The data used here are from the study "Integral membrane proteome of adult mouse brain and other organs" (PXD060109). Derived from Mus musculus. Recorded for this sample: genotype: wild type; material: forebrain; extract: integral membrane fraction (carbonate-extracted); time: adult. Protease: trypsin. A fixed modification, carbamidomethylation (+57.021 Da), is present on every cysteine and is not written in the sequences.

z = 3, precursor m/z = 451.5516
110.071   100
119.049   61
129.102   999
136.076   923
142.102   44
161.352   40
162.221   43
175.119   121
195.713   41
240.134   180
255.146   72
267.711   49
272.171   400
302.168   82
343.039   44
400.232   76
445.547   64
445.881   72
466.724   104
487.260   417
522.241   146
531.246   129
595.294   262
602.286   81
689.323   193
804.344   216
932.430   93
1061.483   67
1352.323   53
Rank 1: YKEKDSDSQPR (prob. 0.99)
Elemental formula: C56H89N17O22
Calculated mass: 1351.6368 Da
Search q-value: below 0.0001
Protein's organism: Mus musculus
Order not shown by the fragments: none
Annotated peaks: 136.076 Imm-Y | 487.260 y4 | 272.171 y2 | 595.294 y10^2 | 804.344 y7 | 689.323 y6 | 522.241 y9-H2O^2 | 531.246 y9^2 | 175.119 y1 | 466.724 y8^2 | 932.430 y8 | 602.286 y5 | 400.232 y3 | 445.881 prec-NH3^3 | 255.146 y2-NH3 | 1061.483 y9 | 445.547 prec-H2O^3